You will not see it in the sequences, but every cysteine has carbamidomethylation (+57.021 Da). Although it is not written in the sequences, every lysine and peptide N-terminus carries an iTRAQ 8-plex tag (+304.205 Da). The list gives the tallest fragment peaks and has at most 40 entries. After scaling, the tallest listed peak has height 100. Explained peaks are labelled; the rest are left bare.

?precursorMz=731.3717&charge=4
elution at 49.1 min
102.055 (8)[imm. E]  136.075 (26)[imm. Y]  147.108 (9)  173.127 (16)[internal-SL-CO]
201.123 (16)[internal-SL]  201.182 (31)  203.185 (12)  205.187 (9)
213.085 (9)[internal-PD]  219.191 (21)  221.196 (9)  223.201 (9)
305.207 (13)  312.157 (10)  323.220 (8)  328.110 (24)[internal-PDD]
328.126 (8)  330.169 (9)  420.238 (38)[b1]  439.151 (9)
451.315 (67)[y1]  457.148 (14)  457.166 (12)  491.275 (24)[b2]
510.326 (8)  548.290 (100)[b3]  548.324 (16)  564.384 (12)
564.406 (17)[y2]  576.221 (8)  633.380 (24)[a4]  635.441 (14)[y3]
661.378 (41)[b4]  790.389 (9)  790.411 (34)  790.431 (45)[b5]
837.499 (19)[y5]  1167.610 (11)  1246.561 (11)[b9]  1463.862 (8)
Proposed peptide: DAGIEPDDEFYSLESISDAIK
How sure: high, 99%
Alternative assignments: none close
Chemical formula: C115[13C]14H200N28[15N]2O46
Mass error: -2.3 ppm
Intensity explained: 63%
Bond coverage: 10 of 20
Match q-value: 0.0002
Precursor neutral mass: 2921.458 Da

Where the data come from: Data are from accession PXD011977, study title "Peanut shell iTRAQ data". The sample originates from Arachis hypogaea. The proteins underwent trypsin digestion. Spectra were acquired on TripleTOF 5600.